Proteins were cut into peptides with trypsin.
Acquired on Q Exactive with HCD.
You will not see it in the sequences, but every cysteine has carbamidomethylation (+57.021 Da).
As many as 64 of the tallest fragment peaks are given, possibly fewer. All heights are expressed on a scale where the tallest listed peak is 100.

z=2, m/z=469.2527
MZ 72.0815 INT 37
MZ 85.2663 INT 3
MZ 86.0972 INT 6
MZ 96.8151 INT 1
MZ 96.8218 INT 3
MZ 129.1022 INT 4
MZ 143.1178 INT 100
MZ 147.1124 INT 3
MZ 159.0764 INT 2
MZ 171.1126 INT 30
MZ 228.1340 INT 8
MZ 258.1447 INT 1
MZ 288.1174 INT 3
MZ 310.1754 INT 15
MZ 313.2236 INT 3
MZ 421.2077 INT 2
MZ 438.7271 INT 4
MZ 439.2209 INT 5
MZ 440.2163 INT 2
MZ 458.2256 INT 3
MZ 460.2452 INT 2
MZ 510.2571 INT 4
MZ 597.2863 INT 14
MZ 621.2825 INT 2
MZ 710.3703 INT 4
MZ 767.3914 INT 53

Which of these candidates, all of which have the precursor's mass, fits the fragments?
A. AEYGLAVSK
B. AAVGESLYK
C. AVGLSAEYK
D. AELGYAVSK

C
A count of matched b and y ions gives 1 for A, 2 for B, 9 for C and 1 for D.

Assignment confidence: near certain
Marked peaks:
immonium V	72.0815
immonium L/I	86.0972
y1-H2O	129.1022
a2	143.1178
y1	147.1124
internal-SA	159.0764
b2	171.1126
b3	228.1340
internal-GLS	258.1447
internal-SAE	288.1174
y2	310.1754
y3-H2O	421.2077
y3	439.2209
prec-H2O^2	460.2452
y4	510.2571
y5	597.2863
y6	710.3703
y7	767.3914